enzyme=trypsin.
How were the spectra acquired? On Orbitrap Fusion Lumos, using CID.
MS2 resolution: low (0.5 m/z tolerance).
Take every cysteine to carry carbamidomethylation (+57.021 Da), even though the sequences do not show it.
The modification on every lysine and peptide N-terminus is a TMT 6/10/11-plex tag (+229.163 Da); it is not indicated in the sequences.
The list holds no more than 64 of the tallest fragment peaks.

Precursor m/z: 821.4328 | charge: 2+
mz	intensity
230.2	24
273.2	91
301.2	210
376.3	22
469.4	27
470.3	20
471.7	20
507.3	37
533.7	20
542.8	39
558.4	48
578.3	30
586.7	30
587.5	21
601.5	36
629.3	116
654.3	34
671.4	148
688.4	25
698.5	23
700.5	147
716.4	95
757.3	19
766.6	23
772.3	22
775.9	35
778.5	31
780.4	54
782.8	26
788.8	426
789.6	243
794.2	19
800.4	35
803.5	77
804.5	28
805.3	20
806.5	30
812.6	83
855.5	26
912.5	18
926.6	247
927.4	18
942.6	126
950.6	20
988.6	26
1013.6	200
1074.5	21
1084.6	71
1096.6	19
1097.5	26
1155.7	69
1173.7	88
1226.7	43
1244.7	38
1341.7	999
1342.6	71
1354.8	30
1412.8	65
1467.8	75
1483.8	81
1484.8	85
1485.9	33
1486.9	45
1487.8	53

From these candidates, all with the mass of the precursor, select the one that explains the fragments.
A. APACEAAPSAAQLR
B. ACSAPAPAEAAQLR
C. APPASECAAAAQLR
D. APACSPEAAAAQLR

Answer D: APACSPEAAAAQLR. b and y ion matches: 16 for A, 12 for B, 15 for C and 20 for D.

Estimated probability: 0.99
Peak labels:
- 558.4: y5
- 700.5: y7
- 926.6: y9
- 1013.6: y10
- 1173.7: y11
- 1244.7: y12
- 1341.7: y13
- 671.4: y13++
- 301.2: b1
- 469.4: b3
- 716.4: b5
- 942.6: b7
- 1084.6: b9
- 1354.8: b12
- 1467.8: b13
- 698.5: b5-H2O
- 273.2: a1
- 601.5: a4
- 688.4: a5
- 629.3: b4 or y6
- 812.6: precursor-H2O++
- 927.4: y9 13C
- 1342.6: y13 13C